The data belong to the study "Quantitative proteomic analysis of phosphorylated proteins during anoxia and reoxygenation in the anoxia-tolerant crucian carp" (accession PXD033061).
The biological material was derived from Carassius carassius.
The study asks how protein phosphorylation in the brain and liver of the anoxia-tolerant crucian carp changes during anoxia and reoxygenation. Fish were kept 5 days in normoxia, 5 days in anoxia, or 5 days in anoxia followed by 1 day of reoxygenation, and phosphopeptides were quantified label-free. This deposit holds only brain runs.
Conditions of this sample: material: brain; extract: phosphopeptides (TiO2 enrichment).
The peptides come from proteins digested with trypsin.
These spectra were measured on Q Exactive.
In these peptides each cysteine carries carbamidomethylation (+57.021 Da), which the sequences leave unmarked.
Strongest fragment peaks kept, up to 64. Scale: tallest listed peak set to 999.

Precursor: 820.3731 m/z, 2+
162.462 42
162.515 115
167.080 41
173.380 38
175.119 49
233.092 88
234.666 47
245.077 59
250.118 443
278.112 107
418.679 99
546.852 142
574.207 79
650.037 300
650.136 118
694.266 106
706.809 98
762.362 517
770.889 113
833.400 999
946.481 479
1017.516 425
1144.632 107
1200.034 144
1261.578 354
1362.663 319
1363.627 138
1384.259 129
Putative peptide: NYTDEAIASDNDAIK - 90%
Modifications: none
Monoisotopic mass: 1638.7373 Da
Precursor error: -3.5 ppm
Bonds covered: 6 of 14
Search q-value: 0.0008
Observed mass: 1638.732 Da
Order not shown by the fragments: N1-Y2, D4-E5, S9-K15
Ion assignments:
245.077: int. DE
250.118: a2
278.112: b2
694.266: b6
762.362: y7
833.400: y8
946.481: y9
1017.516: y10
1261.578: y12